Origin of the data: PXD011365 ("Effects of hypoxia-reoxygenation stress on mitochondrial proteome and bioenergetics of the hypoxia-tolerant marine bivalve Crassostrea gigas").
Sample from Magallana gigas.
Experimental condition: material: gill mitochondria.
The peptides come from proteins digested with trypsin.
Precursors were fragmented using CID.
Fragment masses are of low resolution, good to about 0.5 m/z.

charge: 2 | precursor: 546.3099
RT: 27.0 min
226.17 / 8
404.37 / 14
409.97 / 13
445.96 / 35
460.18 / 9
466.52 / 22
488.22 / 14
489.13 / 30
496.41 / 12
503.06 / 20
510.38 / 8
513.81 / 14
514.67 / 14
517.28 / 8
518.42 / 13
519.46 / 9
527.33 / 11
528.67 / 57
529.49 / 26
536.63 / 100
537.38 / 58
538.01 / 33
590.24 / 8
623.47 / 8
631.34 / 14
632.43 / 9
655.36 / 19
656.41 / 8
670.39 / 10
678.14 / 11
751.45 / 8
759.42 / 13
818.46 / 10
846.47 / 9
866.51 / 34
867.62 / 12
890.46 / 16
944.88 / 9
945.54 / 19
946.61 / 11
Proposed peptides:
#1 PQDKYTLVK | 99%
Elemental formula: C50H82N12O15 | Precursor mass error: +2.7 ppm | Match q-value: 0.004 | Cleavage: one end was not made by the enzyme | Residues whose order the peaks leave open: P1-Q2, T6-L7
Assigned peaks: b2+ at 226.17; y4+ at 460.18; precursor-H2O++ at 537.38; y5+ at 623.47; y6+ at 751.45; b7+ at 846.47; y7+ at 866.51; y7+ iso1 at 867.62; b8+ at 945.54; b8+ iso1 at 946.61